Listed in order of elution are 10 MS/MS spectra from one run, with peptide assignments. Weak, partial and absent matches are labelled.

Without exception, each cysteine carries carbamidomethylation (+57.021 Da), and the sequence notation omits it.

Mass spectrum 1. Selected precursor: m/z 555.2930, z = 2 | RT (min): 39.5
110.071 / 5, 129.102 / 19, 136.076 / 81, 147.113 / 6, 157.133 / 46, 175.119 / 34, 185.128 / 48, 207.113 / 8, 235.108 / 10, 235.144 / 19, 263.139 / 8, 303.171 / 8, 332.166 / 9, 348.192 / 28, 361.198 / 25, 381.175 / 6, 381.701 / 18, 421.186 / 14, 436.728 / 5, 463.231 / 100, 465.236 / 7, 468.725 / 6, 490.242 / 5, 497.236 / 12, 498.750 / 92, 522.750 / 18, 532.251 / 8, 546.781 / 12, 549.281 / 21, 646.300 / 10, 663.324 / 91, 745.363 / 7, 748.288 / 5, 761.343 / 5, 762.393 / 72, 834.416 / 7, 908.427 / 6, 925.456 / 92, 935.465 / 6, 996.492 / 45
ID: IAYVNKMDR [0.99]
Annotation: 136.08 Imm-Y; 157.13 a2; 175.12 y1; 185.13 b2; 207.11 int AY-CO; 235.11 int AY; 235.14 int YV-CO; 263.14 int YV; 332.17 y5^2+; 348.19 b3; 381.70 y6^2+; 421.19 y3; 463.23 y7^2+; 498.75 y8^2+; 532.25 y4-NH3; 546.78 precursor-NH3^2+; 549.28 y4; 646.30 y5-NH3; 663.32 y5; 745.36 y6-NH3; 762.39 y6; 908.43 y7-NH3; 925.46 y7; 935.47 b8; 996.49 y8

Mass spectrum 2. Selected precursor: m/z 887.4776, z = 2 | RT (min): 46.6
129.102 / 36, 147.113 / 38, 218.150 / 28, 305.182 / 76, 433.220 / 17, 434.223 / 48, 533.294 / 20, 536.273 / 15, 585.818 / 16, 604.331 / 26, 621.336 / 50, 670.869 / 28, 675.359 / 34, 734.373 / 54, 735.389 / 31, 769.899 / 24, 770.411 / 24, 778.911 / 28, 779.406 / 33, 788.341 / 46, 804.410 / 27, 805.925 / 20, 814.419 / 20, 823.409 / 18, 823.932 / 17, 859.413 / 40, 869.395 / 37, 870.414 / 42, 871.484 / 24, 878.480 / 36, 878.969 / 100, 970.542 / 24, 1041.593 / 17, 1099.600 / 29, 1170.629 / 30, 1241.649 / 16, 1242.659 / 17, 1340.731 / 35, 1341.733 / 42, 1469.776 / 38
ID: RFENKPVVAEAVESAK [0.99]
Annotation: 129.10 y1-H2O; 147.11 y1; 218.15 y2; 305.18 y3; 433.22 b3; 434.22 y4; 533.29 y5; 585.82 b10^2+; 604.33 y6; 621.34 b11^2+; 670.87 b12^2+; 675.36 b5; 735.39 b13^2+; 769.90 b14-H2O^2+; 778.91 b14^2+; 779.41 b14^2+ isotope; 804.41 y8; 814.42 b15^2+; 871.48 b7; 878.48 precursor-H2O^2+; 878.97 precursor-NH3^2+; 970.54 b8; 1041.59 b9; 1099.60 y11; 1170.63 b10; 1340.73 b12; 1341.73 y13; 1469.78 b13

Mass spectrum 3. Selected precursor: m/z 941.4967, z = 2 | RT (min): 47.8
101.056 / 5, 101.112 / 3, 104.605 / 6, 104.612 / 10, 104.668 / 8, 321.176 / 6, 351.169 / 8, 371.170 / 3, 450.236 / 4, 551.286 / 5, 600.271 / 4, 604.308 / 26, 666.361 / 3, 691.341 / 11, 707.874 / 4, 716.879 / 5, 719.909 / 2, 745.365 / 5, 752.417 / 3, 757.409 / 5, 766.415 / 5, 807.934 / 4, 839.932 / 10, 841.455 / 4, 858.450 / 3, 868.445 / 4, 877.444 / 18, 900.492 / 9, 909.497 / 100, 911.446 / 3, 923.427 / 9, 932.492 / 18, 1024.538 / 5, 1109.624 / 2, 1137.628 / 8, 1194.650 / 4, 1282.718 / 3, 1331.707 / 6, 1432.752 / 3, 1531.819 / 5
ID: AENERPTLIIGHTVM[Oxidation]GK [0.99]
Annotation: 351.17 y3; 450.24 y4; 551.29 y5; 600.27 b5; 666.36 b12^2+; 707.87 b13-H2O^2+; 716.88 b13^2+; 719.91 y13^2+; 745.37 y7; 757.41 b14-H2O^2+; 766.42 b14^2+; 839.93 b15^2+; 841.46 y15^2+; 858.45 y8; 868.45 b16^2+; 909.50 precursor-CH4SO^2+; 932.49 precursor-H2O^2+; 1024.54 b9; 1109.62 a10; 1137.63 b10; 1194.65 b11; 1282.72 y12; 1331.71 b12; 1432.75 b13; 1531.82 b14

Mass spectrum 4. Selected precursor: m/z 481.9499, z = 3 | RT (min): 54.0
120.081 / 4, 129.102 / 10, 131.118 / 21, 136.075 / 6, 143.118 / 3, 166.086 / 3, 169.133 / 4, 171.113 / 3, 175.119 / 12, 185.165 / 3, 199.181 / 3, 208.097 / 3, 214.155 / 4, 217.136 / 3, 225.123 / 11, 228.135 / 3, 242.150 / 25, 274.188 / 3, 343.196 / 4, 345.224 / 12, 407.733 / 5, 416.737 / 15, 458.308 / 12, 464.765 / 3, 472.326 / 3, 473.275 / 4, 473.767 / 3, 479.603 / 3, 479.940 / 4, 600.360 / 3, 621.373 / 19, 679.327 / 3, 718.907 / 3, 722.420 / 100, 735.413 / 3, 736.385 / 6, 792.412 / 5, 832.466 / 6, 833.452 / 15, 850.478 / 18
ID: LMKELDKNLALR [0.90]
Annotation: 175.12 y1; 217.14 a2; 472.33 y4; 600.36 y10^2+
Probable co-eluting peptide: IQTYIAVR, charge 2, m/z 482.29; its peaks: 242.15 b2; 274.19 y2; 343.20 b3; 345.22 y3; 458.31 y4; 621.37 y5; 722.42 y6; 850.48 y7

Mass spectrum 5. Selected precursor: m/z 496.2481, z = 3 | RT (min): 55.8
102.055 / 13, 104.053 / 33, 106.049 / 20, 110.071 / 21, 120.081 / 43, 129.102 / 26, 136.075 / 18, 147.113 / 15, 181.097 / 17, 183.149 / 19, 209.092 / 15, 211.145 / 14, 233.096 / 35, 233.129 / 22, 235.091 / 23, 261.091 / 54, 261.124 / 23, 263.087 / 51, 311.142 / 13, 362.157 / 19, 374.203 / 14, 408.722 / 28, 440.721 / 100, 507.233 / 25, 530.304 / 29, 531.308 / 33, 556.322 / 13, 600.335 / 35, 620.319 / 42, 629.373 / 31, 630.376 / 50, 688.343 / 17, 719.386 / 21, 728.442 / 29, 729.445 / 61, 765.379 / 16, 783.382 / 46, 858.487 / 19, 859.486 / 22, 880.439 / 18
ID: QPEFHFTPEQVK [0.60]
Annotation: 102.06 Imm-E; 110.07 Imm-H; 120.08 Imm-F; 129.10 y1-H2O; 147.11 y1; 209.09 b2-NH3; 311.14 b5-H2O^2+; 600.34 y5

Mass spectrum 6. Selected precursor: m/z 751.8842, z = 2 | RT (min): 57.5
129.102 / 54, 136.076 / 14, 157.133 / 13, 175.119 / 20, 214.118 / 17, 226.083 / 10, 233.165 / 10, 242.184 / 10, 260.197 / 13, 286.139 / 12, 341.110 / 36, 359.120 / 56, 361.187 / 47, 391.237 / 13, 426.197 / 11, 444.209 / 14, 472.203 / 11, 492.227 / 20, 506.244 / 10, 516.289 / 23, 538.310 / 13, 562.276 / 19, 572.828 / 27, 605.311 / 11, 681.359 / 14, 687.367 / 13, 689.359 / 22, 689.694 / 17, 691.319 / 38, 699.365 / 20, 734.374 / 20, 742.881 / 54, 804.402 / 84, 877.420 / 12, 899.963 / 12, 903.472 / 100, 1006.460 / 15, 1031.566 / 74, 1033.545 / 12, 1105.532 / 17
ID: ENDIKVIECNLR [0.99]
Annotation: 175.12 y1; 226.08 b2-H2O; 242.18 int IK; 341.11 b3-H2O; 359.12 b3; 444.21 a4; 472.20 b4; 516.29 y8^2+; 562.28 y4; 572.83 y9^2+; 681.36 b6-H2O; 687.37 y11^2+; 691.32 y5; 699.37 b6; 742.88 precursor-H2O^2+; 804.40 y6; 903.47 y7; 1031.57 y8

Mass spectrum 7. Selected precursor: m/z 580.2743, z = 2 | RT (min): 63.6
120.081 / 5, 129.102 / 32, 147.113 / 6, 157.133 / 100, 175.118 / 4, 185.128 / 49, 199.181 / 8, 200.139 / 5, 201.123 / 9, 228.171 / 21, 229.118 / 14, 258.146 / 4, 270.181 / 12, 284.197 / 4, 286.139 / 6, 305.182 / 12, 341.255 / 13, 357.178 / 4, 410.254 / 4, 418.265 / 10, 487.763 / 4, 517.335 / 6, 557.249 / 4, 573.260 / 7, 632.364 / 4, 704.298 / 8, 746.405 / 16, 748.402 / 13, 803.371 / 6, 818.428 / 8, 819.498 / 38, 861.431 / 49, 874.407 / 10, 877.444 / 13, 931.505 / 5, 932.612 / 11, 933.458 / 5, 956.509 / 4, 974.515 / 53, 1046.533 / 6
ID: DGIAVMPDADR [0.85]
Annotation: 175.12 y1; 258.15 a3; 286.14 b3; 357.18 b4; 573.26 y5; 704.30 y6; 803.37 y7; 874.41 y8

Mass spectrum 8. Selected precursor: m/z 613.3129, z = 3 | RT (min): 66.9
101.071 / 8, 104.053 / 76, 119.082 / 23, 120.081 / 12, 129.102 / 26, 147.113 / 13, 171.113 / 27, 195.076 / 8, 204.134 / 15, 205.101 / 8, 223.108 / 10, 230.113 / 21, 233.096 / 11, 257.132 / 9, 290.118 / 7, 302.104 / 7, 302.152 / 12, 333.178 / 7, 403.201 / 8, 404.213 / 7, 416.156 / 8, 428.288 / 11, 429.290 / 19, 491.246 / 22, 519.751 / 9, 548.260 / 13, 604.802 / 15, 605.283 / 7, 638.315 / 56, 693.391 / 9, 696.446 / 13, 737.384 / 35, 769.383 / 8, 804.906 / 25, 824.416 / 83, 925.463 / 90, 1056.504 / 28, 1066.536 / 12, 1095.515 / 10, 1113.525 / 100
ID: TQADDLKNMQTGLFGAK [0.90]
Annotation: 101.07 Imm-Q; 104.05 Imm-M; 120.08 Imm-F; 129.10 y1-H2O; 147.11 y1; 230.11 b2; 693.39 y7; 769.38 y14^2+; 804.91 y15^2+; 1066.54 y10
Probable co-eluting peptide: IGMTSVFSAEGK, charge 2, m/z 613.81; its peaks: 171.11 b2; 204.13 y2; 302.15 b3; 333.18 y3; 403.20 b4; 404.21 y4; 491.25 y5; 638.32 y6; 737.38 y7; 824.42 y8; 925.46 y9; 1056.50 y10; 1113.53 y11

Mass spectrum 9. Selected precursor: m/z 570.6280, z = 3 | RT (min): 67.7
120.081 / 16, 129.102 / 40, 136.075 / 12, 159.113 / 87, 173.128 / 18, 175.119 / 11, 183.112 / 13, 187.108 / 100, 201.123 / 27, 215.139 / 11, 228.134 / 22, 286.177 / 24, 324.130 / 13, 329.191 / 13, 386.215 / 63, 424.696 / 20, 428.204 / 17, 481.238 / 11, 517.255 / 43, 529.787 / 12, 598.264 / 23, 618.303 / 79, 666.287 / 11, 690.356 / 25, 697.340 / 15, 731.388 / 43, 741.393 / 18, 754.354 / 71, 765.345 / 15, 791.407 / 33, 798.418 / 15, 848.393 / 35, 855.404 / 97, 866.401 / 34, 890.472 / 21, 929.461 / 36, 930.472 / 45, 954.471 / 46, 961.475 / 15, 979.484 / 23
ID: DAHPGSTVTILTMGPGR [0.99]
Annotation: 175.12 y1; 324.13 b3; 329.19 y3; 386.22 y4; 424.70 b9-H2O^2+; 481.24 b10-H2O^2+; 517.26 y5; 618.30 y6; 666.29 b7; 731.39 y7; 848.39 b9-H2O; 866.40 b9; 961.48 b10-H2O; 979.48 b10
Probable co-eluting peptide: SVVTGVEM[Oxidation]FR, charge 2, m/z 570.79; its peaks: 187.11 b2; 286.18 b3; 598.26 y4; 754.35 y6; 855.40 y7; 954.47 y8

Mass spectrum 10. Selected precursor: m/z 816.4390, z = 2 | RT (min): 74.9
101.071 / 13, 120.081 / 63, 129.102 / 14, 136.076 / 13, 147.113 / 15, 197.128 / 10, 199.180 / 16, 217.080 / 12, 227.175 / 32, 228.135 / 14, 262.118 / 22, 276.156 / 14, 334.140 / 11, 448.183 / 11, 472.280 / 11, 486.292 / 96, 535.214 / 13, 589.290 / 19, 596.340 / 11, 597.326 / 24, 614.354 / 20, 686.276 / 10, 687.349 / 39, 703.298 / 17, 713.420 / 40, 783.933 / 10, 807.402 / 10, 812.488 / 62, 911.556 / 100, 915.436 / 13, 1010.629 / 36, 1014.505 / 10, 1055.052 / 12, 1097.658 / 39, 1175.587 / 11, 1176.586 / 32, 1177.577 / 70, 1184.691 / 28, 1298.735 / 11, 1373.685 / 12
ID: ADFNSSVVVVQPIEK [0.99]
Annotation: 101.07 Imm-Q; 120.08 Imm-F; 129.10 y1-H2O; 147.11 y1; 228.14 int VQ; 262.12 int FN; 276.16 y2; 334.14 b3; 448.18 b4; 486.29 y4; 535.21 b5; 596.34 y5-H2O; 597.33 y5-NH3; 614.35 y5; 703.30 b7-H2O; 713.42 y6; 812.49 y7; 911.56 y8; 1010.63 y9; 1097.66 y10; 1184.69 y11; 1298.74 y12

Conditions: Protease used: trypsin. MS/MS on Orbitrap Exploris 480, fragmentation by HCD.